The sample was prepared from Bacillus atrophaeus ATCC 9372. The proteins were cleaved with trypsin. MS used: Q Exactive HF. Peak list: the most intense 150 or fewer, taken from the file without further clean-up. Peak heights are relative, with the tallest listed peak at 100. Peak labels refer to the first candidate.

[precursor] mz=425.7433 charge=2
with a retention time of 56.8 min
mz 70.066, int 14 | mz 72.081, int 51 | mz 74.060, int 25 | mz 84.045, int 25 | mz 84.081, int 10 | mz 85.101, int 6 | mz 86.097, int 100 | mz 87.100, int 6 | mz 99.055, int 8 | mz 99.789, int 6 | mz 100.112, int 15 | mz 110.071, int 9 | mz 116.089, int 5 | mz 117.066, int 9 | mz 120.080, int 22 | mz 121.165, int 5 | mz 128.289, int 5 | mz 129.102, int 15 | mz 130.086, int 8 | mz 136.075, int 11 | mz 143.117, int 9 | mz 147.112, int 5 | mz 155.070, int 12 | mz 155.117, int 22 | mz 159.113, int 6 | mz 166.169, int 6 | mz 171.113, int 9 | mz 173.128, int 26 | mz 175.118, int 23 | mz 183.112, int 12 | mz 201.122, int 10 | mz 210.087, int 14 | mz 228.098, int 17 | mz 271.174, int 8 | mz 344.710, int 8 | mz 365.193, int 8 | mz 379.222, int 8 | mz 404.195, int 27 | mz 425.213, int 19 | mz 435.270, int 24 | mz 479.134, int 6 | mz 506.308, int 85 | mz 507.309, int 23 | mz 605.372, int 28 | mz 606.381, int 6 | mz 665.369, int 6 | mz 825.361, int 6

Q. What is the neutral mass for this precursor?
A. The calculation (m/z − 1.00728) × 2 returns 849.472 Da.

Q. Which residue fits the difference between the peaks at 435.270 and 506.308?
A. The two peaks differ by 71.038; this matches alanine (A), residue mass 71.037.

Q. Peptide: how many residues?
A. It contains 8 residues.

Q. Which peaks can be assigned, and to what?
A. 175.118 = y1; 435.270 = y3; 506.308 = y4; 605.372 = y5; 271.174 = y2-NH3; 344.710 = y6-H2O++; 228.098 = b3-H2O; 117.066 = a2; 143.117 = internal VA-CO; 171.113 = internal VA; 173.128 = internal TV-CO; 183.112 = internal TV-H2O; 201.122 = internal TV; 72.081 = imm. V; 74.060 = imm. T; 86.097 = imm. L/I; 120.080 = imm. F; 87.100 = imm. L/I isotope; 507.309 = y4 isotope; 606.381 = y5 isotope

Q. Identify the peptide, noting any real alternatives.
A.
1. GSTVAFIR, 98%

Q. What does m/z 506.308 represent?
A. The peak at m/z 506.308 is assigned to y4, which represents the last 4 residues (AFIR), charge 1+.

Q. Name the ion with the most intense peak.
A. m/z 86.097 = imm. L/I; the immonium ion of leucine or isoleucine.